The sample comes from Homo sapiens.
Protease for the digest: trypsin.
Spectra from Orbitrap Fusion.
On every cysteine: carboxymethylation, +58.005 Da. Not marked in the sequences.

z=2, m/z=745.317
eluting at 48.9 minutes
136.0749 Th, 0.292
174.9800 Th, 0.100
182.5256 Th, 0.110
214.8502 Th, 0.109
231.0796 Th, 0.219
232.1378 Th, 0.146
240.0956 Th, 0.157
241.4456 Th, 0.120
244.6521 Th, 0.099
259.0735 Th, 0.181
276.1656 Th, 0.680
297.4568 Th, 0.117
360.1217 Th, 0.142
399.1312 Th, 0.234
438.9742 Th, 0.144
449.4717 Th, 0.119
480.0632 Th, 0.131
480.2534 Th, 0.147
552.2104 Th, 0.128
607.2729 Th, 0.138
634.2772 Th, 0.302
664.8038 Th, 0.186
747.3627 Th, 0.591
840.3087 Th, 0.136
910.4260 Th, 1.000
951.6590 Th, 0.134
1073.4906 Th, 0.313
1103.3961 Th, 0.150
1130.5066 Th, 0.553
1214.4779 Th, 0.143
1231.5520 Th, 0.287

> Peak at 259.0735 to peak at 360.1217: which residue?
With a residue mass of 101.0477, threonine (T) matches the gap of 101.0482.

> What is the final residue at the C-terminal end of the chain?
R = arginine.

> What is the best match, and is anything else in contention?
* CPTGYYLNEDTR (prob. 99%)

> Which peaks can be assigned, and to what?
136.0749 [imm. Y] | 231.0796 [a(2)] | 259.0735 [b(2)] | 276.1656 [y(2)] | 360.1217 [b(3)] | 399.1312 [b(4)-H2O] | 607.2729 [y(10)-H2O^2] | 634.2772 [y(5)] | 664.8038 [y(11)^2] | 747.3627 [y(6)] | 910.4260 [y(7)] | 1073.4906 [y(8)] | 1130.5066 [y(9)] | 1214.4779 [b(10)] | 1231.5520 [y(10)]

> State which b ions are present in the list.
b2, b3 and b10.

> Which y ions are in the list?
y2, y5, y6, y7, y8, y9, y10 and y11.

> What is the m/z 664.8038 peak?
m/z 664.8038 is y(11)^2: the last 11 residues (PTGYYLNEDTR), charge 2+.